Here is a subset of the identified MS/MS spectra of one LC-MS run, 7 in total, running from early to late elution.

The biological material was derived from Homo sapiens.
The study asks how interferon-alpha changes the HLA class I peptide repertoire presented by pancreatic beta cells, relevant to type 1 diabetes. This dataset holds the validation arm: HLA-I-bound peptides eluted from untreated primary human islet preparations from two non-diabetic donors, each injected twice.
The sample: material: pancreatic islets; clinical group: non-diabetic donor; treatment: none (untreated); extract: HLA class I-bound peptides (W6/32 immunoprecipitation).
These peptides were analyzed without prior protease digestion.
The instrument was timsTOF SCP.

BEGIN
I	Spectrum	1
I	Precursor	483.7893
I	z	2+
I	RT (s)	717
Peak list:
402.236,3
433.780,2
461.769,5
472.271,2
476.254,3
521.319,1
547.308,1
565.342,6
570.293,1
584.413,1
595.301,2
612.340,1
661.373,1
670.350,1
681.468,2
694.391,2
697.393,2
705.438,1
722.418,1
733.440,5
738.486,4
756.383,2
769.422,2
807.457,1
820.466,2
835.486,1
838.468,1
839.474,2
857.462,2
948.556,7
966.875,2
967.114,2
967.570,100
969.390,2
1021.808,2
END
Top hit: RLPPTPASK 90%
Matched peaks:
402.236 y4
565.342 b5
697.393 y7
705.438 a7
733.440 b7
820.466 b8

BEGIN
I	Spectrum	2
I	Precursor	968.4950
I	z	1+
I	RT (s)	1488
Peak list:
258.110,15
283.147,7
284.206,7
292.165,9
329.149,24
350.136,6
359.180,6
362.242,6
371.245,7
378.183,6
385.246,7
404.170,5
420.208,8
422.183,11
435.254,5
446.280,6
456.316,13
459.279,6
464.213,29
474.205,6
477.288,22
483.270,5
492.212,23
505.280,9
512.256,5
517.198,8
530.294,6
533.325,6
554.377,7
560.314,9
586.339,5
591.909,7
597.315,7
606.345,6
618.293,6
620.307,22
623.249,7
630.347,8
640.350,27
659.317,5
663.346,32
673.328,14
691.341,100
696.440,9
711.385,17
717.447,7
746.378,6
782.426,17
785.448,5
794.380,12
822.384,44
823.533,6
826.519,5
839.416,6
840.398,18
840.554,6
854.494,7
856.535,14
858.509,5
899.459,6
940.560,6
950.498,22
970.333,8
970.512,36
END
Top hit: ADAAYKAMK 99%
Matched peaks:
258.110 b3
292.165 internal YK
329.149 b4
459.279 y4-H2O
464.213 a5
474.205 b5-H2O
477.288 y4
492.212 b5
620.307 b6
640.350 y5
663.346 a7
673.328 b7-H2O
691.341 b7
711.385 y6
782.426 y7
794.380 a8
822.384 b8

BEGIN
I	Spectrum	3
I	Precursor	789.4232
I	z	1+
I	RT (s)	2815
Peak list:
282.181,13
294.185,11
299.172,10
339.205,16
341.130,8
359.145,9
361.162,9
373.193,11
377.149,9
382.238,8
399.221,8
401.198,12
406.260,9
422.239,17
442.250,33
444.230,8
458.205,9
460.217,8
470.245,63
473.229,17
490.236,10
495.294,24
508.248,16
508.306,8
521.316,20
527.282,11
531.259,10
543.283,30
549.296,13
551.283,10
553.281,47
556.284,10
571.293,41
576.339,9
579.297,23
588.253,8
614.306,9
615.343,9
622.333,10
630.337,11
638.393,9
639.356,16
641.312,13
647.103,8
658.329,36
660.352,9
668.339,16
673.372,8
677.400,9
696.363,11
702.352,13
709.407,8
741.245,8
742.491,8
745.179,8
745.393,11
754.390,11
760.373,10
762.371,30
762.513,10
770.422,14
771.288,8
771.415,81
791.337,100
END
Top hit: PLAGMTSL 99%
Matched peaks:
282.181 b3
339.205 b4
361.162 internal AGMT
373.193 internal LAGM
377.149 internal GMTS
442.250 a5
470.245 b5
490.236 y5-H2O
508.248 y5
553.281 b6-H2O
571.293 b6
630.337 a7
658.329 b7
771.415 prec-H2O

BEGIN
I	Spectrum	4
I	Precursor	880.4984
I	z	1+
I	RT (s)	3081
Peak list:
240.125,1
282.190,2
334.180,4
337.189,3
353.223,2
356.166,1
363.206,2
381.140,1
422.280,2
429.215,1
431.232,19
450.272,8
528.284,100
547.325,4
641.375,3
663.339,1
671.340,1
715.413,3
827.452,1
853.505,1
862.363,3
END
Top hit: APALPPPAF 99%
Matched peaks:
334.180 y3
353.223 b4
363.206 internal PPPA
422.280 a5
431.232 y4
450.272 b5
528.284 y5
547.325 b6
641.375 y6
715.413 b8

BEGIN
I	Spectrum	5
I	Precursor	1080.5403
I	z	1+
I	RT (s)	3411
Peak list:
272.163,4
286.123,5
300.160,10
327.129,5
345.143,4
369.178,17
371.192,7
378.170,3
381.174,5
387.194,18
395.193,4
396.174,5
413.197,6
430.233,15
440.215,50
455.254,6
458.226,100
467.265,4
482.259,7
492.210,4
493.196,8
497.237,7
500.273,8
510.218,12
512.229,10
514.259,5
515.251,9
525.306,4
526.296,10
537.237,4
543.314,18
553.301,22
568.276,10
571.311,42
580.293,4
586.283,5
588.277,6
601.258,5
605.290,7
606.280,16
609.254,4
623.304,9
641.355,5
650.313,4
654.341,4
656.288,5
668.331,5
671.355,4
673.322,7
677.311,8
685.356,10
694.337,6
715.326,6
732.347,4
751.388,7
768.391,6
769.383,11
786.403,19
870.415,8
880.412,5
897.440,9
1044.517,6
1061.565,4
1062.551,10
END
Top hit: SLADAINTEF 99%
Matched peaks:
272.163 b3
300.160 internal LAD
327.129 internal NTE-H2O
345.143 internal NTE
371.192 internal LADA
378.170 y3-H2O
387.194 b4
396.174 y3
430.233 a5
440.215 b5-H2O
458.226 b5
492.210 y4-H2O
510.218 y4
543.314 a6
553.301 b6-H2O
571.311 b6
605.290 y5-H2O
606.280 y5-NH3
623.304 y5
668.331 b7-NH3
677.311 y6-NH3
685.356 b7
694.337 y6
768.391 b8-H2O
769.383 b8-NH3
786.403 b8
880.412 y8
897.440 b9-H2O

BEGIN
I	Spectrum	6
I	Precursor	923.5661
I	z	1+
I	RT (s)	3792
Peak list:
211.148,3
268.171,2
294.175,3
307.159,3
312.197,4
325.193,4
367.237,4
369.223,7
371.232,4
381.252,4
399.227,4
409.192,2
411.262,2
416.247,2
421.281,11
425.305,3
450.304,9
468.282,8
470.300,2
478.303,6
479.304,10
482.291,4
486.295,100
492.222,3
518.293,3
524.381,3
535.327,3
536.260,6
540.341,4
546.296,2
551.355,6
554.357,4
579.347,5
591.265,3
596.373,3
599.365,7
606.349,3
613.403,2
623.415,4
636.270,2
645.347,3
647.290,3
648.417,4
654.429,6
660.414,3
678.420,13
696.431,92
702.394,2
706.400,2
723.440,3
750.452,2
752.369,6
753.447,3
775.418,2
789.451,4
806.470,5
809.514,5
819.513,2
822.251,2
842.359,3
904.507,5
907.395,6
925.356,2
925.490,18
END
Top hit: NIPLPLGTV 99%
Matched peaks:
211.148 internal IP
268.171 internal PLG
325.193 b3
371.232 y4-H2O
381.252 internal LPLG
421.281 internal IPLP
468.282 y5-H2O
478.303 internal PLPLG
486.295 y5
518.293 b5-NH3
535.327 b5
579.347 internal PLPLGT
599.365 y6
648.417 b6
678.420 y7-H2O
696.431 y7
789.451 b8-NH3
806.470 b8
809.514 y8

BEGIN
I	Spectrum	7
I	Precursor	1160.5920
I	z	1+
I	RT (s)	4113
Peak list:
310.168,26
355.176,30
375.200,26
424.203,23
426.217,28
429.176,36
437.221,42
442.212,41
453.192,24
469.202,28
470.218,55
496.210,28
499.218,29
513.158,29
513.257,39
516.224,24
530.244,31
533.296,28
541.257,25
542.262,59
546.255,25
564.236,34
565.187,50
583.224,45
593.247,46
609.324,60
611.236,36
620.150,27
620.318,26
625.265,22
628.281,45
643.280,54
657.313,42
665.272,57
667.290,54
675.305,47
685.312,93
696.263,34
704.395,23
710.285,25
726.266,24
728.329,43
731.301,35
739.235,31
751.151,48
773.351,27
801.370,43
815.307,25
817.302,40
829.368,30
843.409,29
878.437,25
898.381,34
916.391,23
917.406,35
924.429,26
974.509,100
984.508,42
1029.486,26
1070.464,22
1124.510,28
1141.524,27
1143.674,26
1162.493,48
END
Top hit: WPWASGGSSIL 99%
Matched peaks:
355.176 internal PWA
442.212 internal PWAS
470.218 b3
513.257 a4
533.296 y6
541.257 b4
620.318 y7
628.281 b5
657.313 a6
667.290 b6-H2O
685.312 b6
801.370 a8
829.368 b8
898.381 b9-H2O
916.391 b9
974.509 y10
1029.486 b10